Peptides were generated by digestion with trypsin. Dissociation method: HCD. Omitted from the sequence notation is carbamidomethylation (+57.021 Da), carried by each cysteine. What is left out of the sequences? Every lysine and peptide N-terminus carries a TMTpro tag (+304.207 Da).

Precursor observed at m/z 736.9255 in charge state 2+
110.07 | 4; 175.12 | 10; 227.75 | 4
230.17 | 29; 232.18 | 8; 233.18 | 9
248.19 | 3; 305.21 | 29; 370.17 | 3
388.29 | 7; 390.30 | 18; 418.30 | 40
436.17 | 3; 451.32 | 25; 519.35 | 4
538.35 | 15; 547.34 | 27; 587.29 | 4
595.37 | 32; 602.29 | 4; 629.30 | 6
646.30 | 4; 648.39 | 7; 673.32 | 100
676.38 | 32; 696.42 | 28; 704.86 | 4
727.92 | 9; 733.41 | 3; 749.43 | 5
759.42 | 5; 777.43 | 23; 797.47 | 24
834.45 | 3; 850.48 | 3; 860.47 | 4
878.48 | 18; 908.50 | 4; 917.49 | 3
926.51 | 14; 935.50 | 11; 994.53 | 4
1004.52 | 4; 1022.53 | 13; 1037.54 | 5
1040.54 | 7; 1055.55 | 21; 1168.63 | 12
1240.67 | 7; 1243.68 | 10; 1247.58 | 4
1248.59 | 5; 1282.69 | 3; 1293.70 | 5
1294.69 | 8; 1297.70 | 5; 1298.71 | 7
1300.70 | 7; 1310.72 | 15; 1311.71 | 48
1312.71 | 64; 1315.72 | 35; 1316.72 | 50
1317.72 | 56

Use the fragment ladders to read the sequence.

At charge 2+, a precursor m/z of 736.9255 gives a neutral mass of 1471.836 Da.

The y ladder begins at 19.018 (water plus a proton) and is read from the C-terminus:
y1 451.32: +432.30 = K(+304.21)
y2 538.35: +87.03 = S
y3 595.37: +57.02 = G
y4 696.42: +101.05 = T
y5 797.47: +101.05 = T
y6 926.51: +129.04 = E
y7 1055.55: +129.04 = E
Gap between the last y ion and the whole peptide (MH+): 417.29 = L/I with the terminal +304.21

Reading from the N-terminal end, the b series starts at a proton (1.007):
b1 418.30: +417.29 = L/I with the terminal +304.21
b2 547.34: +129.04 = E
b3 676.38: +129.04 = E
b4 777.43: +101.05 = T
b5 878.48: +101.05 = T
b6 935.50: +57.02 = G
b7 1022.53: +87.03 = S
From the last b ion up to MH+ less water: 432.30 = K(+304.21)

So the match is LEETTGSK, and its mass works out to 1471.838 Da. The mass differences alone cannot distinguish L from I.

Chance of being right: 99%
Fragment ions: b1 = 418.30, b3 = 676.38, y3 = 595.37, cleaved tag = 305.21, y4 = 696.42, b2 = 547.34, y1 = 451.32, y5 = 797.47, b4 = 777.43, y7 = 1055.55, b5 = 878.48, a1 = 390.30, y2 = 538.35, y6 = 926.51, b7 = 1022.53, b6 = 935.50, precursor-H2O²⁺ = 727.92, a3 = 648.39, a4 = 749.43, b4-H2O = 759.42, y7-H2O = 1037.54, y6-H2O = 908.50, b5-H2O = 860.47, a2 = 519.35, a7 = 994.53, b7-H2O = 1004.52, a5 = 850.48, b6-H2O = 917.49